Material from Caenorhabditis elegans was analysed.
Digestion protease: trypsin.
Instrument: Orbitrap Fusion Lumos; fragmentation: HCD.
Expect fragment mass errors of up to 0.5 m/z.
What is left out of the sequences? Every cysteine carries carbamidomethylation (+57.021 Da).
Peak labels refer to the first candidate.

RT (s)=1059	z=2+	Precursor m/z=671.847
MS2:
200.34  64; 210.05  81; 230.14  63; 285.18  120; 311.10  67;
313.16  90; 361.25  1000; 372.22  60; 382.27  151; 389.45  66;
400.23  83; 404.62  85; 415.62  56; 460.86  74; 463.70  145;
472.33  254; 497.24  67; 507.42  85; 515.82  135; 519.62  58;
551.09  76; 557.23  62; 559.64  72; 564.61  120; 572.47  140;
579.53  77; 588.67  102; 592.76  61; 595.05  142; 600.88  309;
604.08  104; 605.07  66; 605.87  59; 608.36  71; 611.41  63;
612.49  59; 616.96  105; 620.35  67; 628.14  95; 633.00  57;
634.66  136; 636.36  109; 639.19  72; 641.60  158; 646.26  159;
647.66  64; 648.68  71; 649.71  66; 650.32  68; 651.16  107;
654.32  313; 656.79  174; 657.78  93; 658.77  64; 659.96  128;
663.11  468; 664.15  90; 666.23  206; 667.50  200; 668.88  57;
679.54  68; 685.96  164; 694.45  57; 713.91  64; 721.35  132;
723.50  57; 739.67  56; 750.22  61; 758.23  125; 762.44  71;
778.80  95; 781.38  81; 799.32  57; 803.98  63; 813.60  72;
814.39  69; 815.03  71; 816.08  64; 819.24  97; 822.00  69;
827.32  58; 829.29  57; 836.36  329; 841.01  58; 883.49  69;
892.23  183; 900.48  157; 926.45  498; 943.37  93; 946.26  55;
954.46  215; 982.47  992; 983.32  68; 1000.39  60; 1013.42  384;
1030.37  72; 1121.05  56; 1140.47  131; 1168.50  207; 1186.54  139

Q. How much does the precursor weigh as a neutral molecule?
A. 1341.679 Da, the result of (m/z minus 1.00728) times 2.

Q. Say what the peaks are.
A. 361.25 [y2+] | 982.47 [b10+] | 926.45 [y7-NH3+] | 663.11 [prec-H2O++] | 1013.42 [y8-NH3+] | 836.36 [b9-NH3+] | 600.88 [y10++] | 472.33 [y7++ or y3-H2O+] | 1168.50 [b11+] | 646.26 [y4+] | 382.27 [b5-H2O+] | 572.47 [y9++] | 515.82 [y8++] | 758.23 [y5-NH3+] | 285.18 [a4+] | 636.36 [y11++] | 943.37 [y7+] | 313.16 [b4+] | 400.23 [b5+] | 1030.37 [y8+] | 983.32 [b10+ iso1] | 497.24 [b6+] | 372.22 [a5+] | 829.29 [y6-NH3+]

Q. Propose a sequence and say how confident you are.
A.
#1 AAGLSPAEREWR | 99%

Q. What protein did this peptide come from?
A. NADH dehydrogenase [ubiquinone] 1 beta subcomplex subunit 6 (ndub-6, Q23597), residues 54 to 65.

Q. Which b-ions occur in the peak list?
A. b4, b5, b6, b10 and b11.

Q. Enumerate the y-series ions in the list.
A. y2, y4, y7, y8, y9, y10 and y11.